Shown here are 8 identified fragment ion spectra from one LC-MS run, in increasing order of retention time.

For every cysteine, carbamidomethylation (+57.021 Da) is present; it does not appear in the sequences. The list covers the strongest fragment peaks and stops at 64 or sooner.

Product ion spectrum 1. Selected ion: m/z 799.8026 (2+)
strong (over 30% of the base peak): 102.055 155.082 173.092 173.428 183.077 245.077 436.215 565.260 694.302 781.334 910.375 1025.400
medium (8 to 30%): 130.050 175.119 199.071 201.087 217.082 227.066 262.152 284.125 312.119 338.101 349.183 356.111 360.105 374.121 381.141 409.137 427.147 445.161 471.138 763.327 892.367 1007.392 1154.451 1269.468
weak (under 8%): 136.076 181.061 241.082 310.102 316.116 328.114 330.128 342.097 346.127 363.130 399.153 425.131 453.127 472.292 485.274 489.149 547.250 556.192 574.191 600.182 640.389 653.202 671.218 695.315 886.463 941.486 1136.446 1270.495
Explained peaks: a1 (102.055); a2 (173.092); y1 (175.119); b2-H2O (183.077); internal-ES-H2O (199.071); b2 (201.087); internal-ES (217.082); internal-ED-H2O (227.066); internal-ED (245.077); y2 (262.152); b3-H2O (312.119); internal-AED (316.116); internal-ESE-H2O (328.114); b3 (330.128); internal-ESE (346.127); y3 (349.183); internal-EDE-H2O (356.111); internal-DED (360.105); internal-EDE (374.121); b4-H2O (427.147); y4 (436.215); b4 (445.161); internal-EDED (489.149); y5-H2O (547.250); b5-H2O (556.192); y5 (565.260); b5 (574.191); b6-H2O (671.218); y6 (694.302); y7-H2O (763.327); y7 (781.334); y8-H2O (892.367); y8 (910.375); y9-H2O (1007.392); y9 (1025.400); y10-H2O (1136.446); y10 (1154.451); y11 (1269.468)
First choice: EAEDEDESEESSSR, 99%
Order taken from the database: E1-A2

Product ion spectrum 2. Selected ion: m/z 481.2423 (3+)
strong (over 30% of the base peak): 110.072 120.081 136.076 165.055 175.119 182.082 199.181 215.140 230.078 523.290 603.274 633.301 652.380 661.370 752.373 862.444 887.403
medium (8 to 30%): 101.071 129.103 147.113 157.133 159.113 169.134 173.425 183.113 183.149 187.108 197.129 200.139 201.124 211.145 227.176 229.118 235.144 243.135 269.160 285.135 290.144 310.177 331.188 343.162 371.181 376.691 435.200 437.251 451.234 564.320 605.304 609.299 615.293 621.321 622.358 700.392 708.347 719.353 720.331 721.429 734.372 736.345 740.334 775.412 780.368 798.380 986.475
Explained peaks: immonium H (110.072); immonium F (120.081); y1 (175.119); a2 (201.124); b2 (229.118); y2 (290.144); b3 (343.162); y7-H2O++ (435.200); y5 (603.274); y6 (740.334); y7 (887.403); y8 (986.475)
First choice: IDNLVFHPSEDR, 99%
Order taken from the database: I1-D2, P8-E10

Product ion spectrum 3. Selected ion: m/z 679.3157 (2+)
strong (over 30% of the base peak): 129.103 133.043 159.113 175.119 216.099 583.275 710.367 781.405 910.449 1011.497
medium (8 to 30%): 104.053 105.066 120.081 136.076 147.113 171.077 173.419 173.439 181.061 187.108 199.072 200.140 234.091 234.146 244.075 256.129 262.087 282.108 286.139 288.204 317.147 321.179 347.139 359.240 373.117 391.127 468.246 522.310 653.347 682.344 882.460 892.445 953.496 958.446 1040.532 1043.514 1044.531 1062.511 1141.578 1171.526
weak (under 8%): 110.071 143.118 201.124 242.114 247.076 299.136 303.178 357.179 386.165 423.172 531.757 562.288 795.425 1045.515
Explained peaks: immonium M (104.053); immonium C(cam) (133.043); immonium Y (136.076); a2 (159.113); y1 (175.119); b2 (187.108); internal-CT-CO (234.091); internal-CT-H2O (244.075); internal-CT (262.087); y2 (288.204); b3 (347.139); y3 (359.240); internal-CTE-H2O (373.117); internal-CTE (391.127); internal-AGMY (423.172); y4 (522.310); y5 (653.347); y6 (710.367); y7 (781.405); y8-H2O (892.445); y8 (910.449); y9 (1011.497); y10 (1171.526)
First choice: SVCTEAGMYAIR, 99%
Source protein: 26S proteasome regulatory subunit 7 homolog A (RPT1A, Q9SSB5) | Order taken from the database: S1-V2

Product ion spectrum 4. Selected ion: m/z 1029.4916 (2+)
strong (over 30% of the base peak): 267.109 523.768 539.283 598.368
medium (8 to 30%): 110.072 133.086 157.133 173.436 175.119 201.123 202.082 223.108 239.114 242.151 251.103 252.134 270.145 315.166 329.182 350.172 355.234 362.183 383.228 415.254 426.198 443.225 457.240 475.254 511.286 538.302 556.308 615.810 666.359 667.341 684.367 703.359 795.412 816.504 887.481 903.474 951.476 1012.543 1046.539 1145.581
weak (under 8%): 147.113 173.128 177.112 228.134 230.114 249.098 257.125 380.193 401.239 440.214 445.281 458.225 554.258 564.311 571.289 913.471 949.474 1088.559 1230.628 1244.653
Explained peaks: immonium H (110.072); y1 (175.119); a2 (239.114); b2-H2O (249.098); b2 (267.109); b3-H2O (362.183); b3 (380.193); internal-NDPV (426.198); internal-LNDP (440.214); internal-TELN (458.225); y5 (598.368); y11++ (667.341)
First choice: HELCNAYTELNDPVVQR, 90%
Order taken from the database: H1-E2, C4-A6, Y7-D12, P13-Q16

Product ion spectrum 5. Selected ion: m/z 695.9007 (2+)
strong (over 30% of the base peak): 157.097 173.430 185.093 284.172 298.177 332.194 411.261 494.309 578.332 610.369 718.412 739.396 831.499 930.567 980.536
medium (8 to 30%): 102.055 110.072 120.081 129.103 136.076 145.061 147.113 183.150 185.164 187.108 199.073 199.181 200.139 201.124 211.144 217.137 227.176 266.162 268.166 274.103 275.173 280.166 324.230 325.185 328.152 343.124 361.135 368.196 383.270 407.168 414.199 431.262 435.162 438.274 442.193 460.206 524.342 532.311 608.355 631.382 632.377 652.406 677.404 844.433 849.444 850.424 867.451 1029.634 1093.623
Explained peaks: immonium H (110.072); y1-H2O (129.103); y1 (147.113); a2 (157.097); b2 (185.093); y2-H2O (266.162); b3-H2O (280.166); y2 (284.172); b3 (298.177); internal-PLL (324.230); internal-NPI (325.185); b4 (411.261); y4 (494.309); b5 (524.342); y5 (608.355); b6 (652.406); y6 (739.396); y7-NH3 (850.424); y7 (867.451); y8 (980.536); y9 (1093.623)
First choice: SPLLLQMNPIHK, 99%
Order taken from the database: S1-P2, P9-I10

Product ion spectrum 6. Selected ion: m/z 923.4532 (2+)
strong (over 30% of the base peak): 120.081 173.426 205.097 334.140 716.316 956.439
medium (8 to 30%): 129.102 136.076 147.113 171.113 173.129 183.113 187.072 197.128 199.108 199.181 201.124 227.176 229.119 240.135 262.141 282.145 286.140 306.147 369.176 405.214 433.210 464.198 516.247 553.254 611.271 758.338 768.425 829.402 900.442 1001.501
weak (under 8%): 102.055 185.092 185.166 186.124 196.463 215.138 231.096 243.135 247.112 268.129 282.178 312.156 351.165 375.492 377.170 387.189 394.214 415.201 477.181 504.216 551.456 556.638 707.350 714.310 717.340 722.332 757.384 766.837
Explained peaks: immonium E (102.055); immonium F (120.081); y1-H2O (129.102); y1 (147.113); b2 (205.097); y2 (262.141); internal-GEV-H2O (268.129); internal-GEV (286.140); a3 (306.147); b3 (334.140); y3 (377.170); internal-GEVT (387.189); a4 (405.214); b4-H2O (415.201); b4 (433.210); y4 (464.198); b5-H2O (516.247); y5 (611.271); y12++ (707.350); y6 (758.338); y8 (956.439)
First choice: FGEVTVEKPTFFSDDK, 99%
Order taken from the database: F1-G2, T5-K8, P9-T10

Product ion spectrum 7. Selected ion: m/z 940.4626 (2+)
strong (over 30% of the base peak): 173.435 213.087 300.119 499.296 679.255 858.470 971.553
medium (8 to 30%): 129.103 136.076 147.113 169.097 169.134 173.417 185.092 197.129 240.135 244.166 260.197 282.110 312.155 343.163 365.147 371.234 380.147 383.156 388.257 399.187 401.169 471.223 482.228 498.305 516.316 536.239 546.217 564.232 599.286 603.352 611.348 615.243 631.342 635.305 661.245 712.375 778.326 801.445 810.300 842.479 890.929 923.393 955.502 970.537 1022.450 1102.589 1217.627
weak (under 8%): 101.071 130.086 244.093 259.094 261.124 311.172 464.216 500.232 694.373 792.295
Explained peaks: immonium Q (101.071); y1-H2O (129.103); y1-NH3 (130.086); immonium Y (136.076); y1 (147.113); a2 (169.134); internal-PD-CO (185.092); b2 (197.129); internal-PD (213.087); internal-DQ (244.093); y2 (260.197); internal-PDS-H2O (282.110); internal-PDS (300.119); b3 (312.155); internal-GGLD (343.163); y3-NH3 (371.234); internal-TYD (380.147); y3 (388.257); b4 (399.187); internal-PDST (401.169); b5-H2O (482.228); y4-H2O (498.305); b5 (500.232); y4 (516.316); internal-PDSTY (564.232); y5 (631.342); internal-PDSTYD (679.255); b7 (778.326); y7 (801.445); y8 (858.470); y16++ (890.929); y9 (971.553); b9 (1022.450); y10 (1102.589); y11 (1217.627)
First choice: VPDSTYDMIGGLDQQIK, 99%
Order taken from the database: G11-L12

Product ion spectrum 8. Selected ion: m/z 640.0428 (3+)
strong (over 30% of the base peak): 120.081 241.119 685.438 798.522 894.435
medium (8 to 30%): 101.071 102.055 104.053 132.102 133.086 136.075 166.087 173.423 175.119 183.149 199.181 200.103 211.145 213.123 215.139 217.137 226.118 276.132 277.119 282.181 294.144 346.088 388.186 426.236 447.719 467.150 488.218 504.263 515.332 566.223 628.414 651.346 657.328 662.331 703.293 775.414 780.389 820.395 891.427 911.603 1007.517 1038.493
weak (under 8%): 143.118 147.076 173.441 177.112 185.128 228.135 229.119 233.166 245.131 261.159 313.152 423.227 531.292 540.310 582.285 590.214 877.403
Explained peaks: immonium Q (101.071); immonium E (102.055); y1 (175.119); a2 (183.149); b2 (211.145); internal-PQS (313.152); b4 (426.236); y4 (515.332); internal-PQENL (582.285); y5 (628.414); b6 (651.346); y6 (685.438); b7 (780.389); y7 (798.522); b8-NH3 (877.403); b8 (894.435); y8 (911.603); b9 (1007.517)
First choice: IPQSPQENLILGLNLLR, 99%
Order taken from the database: I1-P2, Q3-S4, P5-Q6, N14-L16

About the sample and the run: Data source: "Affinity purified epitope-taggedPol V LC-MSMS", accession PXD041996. The biological material was derived from Arabidopsis thaliana. The digest was prepared with trypsin. The measurements used Q Exactive as the mass spectrometer and HCD for fragmentation.